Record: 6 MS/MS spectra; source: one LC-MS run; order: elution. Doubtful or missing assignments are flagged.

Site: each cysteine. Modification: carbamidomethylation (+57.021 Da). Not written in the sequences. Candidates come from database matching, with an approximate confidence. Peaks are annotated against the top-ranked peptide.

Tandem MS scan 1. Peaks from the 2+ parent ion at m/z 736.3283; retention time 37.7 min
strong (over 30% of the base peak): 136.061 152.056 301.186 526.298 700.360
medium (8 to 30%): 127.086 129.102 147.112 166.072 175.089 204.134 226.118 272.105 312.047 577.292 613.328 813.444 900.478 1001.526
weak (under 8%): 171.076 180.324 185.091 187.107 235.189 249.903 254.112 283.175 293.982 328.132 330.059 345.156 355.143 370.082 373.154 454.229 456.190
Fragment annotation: 147.112 (y1 +K), 204.134 (y2 +G), 301.186 (y3 +P), 526.298 (y5 +PQ), 613.328 (y6 +S), 700.360 (y7 +S), 813.444 (y8 +I), 900.478 (y9 +S), 1001.526 (y10 +T), 370.082 (b3 +AMS[+79.9663]), 129.102 (y1-H2O), 187.107 (y2-NH3), 283.175 (y3-H2O), 272.105 (b3-H3PO4), 373.154 (b4-H3PO4), 175.089 (a2), 185.091 (int SP), 226.118 (int PQ)
Top hit: AMS[+79.9663]TTSISSPQPGK - 98%
Modified residues: phosphorylation on S3 | Precursor mass error: -0.3 ppm | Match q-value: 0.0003 | Order not fixed by the main ion series: A1-S3, P10-Q11

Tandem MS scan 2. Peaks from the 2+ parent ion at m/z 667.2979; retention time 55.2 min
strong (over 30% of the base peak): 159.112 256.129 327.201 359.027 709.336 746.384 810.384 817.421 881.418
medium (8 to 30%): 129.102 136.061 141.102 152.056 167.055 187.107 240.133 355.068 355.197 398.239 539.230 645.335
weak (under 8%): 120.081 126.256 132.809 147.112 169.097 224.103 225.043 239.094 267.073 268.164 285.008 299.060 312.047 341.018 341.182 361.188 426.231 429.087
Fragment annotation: 147.112 (y1 +K), 539.230 (y4 +NM[+15.9949]M), 709.336 (y6 +GL), 810.384 (y7 +T), 881.418 (y8 +A), 187.107 (b2 +SV), 129.102 (y1-H2O), 361.188 (y3-CH4SO), 645.335 (y6-CH4SO), 746.384 (y7-CH4SO), 817.421 (y8-CH4SO), 169.097 (b2-H2O), 256.129 (b3-H3PO4), 355.197 (b4-H3PO4), 426.231 (b5-H3PO4), 159.112 (a2), 267.073 (int VS[+79.9663])
Top hit: SVS[+79.9663]VATGLNM[+15.9949]MK - 35% or S[+79.9663]VSVATGLNM[+15.9949]MK - 35% or SVS[+79.9663]VATGLNMM[+15.9949]K - 30%
The site of the modification is ambiguous.

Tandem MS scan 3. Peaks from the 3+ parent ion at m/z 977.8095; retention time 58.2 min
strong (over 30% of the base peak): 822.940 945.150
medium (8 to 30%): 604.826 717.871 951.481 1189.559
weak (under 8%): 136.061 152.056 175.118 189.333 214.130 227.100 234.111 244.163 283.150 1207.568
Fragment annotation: 175.118 (y1 +R), 604.826 (y13++), 717.871 (y15++ +PE), 822.940 (y17++ +PL), 214.130 (b2 +RG), 283.150 (b3-H3PO4), 1189.559 (b11-H3PO4), 945.150 (prec-H3PO4+++), 227.100 (int PE)
Top hit: RGS[+79.9663]GPEIFTFDPLPEPAAAPAGRPSASR - 55%

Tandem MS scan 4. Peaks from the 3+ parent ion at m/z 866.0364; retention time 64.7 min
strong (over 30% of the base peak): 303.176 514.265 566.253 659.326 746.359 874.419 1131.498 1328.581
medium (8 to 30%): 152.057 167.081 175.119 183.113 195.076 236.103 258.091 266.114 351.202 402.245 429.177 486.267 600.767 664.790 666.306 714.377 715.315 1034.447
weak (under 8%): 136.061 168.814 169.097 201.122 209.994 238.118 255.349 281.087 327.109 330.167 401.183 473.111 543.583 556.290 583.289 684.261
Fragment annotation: 175.119 (y1 +R), 303.176 (y2 +Q), 402.245 (y3 +V), 659.326 (y5 +PC), 330.167 (y5++), 746.359 (y6 +S), 874.419 (y7 +Q), 1034.447 (y8 +C), 1131.498 (y9 +P), 566.253 (y9++), 281.087 (b2 +LS[+79.9663]), 600.767 (y10-H3PO4++), 1328.581 (y12-H3PO4), 664.790 (y12-H3PO4++), 715.315 (y13-H3PO4++), 183.113 (b2-H3PO4), 351.202 (b4-H3PO4), 514.265 (b5-H3PO4), 714.377 (b7-H3PO4), 169.097 (int PA), 201.122 (int SL), 258.091 (int PC)
Top hit: LS[+79.9663]PAYSLGSLTGAS[+79.9663]PCQSPCVQR - 95%
Modified residues: phosphorylation on S2 and phosphorylation on S14 | Precursor mass error: -1.0 ppm | Order not fixed by the main ion series: L1-S2, P3-S14, P19-C20

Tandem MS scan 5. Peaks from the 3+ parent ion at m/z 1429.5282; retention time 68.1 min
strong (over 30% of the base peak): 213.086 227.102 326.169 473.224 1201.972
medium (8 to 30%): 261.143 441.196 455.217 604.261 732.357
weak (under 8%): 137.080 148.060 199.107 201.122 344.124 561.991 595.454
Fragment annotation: 148.060 (y1 +E), 261.143 (y2 +L), 473.224 (y4 +PD), 604.261 (y5 +M), 732.357 (y6 +K), 455.217 (y4-H2O), 199.107 (int PE-CO), 213.086 (int PD), 227.102 (int PE), 326.169 (int DLP), 344.124 (int MPD), 441.196 (int PEVD)
Top hit: FSEMMNNMGGDEDVDLPEVDGADDDSQDS[+79.9663]DDEKMPDLE - 30% or FSEMMNNMGGDEDVDLPEVDGADDDS[+79.9663]QDSDDEKMPDLE - 20% or FS[+79.9663]EMMNNMGGDEDVDLPEVDGADDDSQDSDDEKMPDLE - 10%
The site of the modification is ambiguous.

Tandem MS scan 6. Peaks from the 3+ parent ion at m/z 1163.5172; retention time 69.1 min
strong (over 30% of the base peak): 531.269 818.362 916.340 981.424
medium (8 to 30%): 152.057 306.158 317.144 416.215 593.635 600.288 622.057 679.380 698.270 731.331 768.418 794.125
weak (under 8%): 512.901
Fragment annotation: 306.158 (y2 +MR), 531.269 (y5 +PGA), 698.270 (y6 +S[+79.9663]), 916.340 (y8 +SM), 416.215 (b4), 768.418 (b8), 600.288 (y6-H3PO4), 731.331 (y7-H3PO4), 818.362 (y8-H3PO4), 981.424 (y9-H3PO4), 679.380 (b7-H2O), 317.144 (int SQT)
Top hit: VSQTPIAAGTGPNFSLSDLESSSYYSMS[+79.9663]PGAMR - 90%
Modified residues: phosphorylation on S28 | Precursor mass error: -0.4 ppm | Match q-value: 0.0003 | Order not fixed by the main ion series: V1-T4, P5-A8, G9-Y25, S26-M27, P29-A31, M32-R33

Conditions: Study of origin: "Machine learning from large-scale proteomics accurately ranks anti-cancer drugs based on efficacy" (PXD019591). Biological source: Homo sapiens. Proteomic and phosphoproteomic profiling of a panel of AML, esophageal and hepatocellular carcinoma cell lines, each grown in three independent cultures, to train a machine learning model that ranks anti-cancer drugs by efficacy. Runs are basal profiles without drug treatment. The sample: material: cancer cell line. The proteins had been digested by trypsin. Spectrometer: Q Exactive Plus.